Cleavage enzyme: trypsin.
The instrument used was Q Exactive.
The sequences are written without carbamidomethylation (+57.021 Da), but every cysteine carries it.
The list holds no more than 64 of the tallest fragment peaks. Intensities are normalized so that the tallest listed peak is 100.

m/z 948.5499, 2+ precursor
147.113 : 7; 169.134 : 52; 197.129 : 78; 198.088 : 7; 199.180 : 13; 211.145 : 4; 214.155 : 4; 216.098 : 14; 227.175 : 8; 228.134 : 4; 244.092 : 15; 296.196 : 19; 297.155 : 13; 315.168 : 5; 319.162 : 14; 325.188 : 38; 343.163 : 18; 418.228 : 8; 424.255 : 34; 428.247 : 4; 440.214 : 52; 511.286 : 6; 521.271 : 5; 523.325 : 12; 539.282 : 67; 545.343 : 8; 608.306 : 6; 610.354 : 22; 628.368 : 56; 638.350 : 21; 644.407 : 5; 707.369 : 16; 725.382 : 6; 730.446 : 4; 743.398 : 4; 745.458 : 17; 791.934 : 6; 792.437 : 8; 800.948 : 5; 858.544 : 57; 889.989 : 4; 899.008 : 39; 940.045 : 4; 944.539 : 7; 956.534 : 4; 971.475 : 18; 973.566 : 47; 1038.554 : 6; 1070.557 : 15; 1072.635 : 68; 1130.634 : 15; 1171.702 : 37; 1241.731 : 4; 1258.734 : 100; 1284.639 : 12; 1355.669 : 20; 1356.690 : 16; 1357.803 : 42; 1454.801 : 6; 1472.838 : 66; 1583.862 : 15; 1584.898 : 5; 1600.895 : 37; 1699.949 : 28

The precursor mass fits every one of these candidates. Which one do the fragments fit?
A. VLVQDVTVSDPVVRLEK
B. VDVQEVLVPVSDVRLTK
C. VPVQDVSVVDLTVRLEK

C; VPVQDVSVVDLTVRLEK.

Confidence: probable, 90%
Fragment annotation:
- 147.113: y1
- 545.343: y4
- 644.407: y5
- 745.458: y6
- 858.544: y7
- 973.566: y8
- 1072.635: y9
- 1171.702: y10
- 1258.734: y11
- 1357.803: y12
- 1472.838: y13
- 1600.895: y14
- 800.948: y14(2+)
- 1699.949: y15
- 899.008: y16(2+)
- 197.129: b2
- 296.196: b3
- 424.255: b4
- 539.282: b5
- 638.350: b6
- 725.382: b7
- 1038.554: b10
- 956.534: y8-17
- 1583.862: y14-17
- 792.437: y14-17(2+)
- 521.271: b5-18
- 707.369: b7-18
- 169.134: a2
- 511.286: a5
- 610.354: a6
- 216.098: internal-QD-28
- 228.134: internal-VQ
- 244.092: internal-QD
- 325.188: internal-PVQ
- 343.163: internal-VQD
- 440.214: internal-PVQD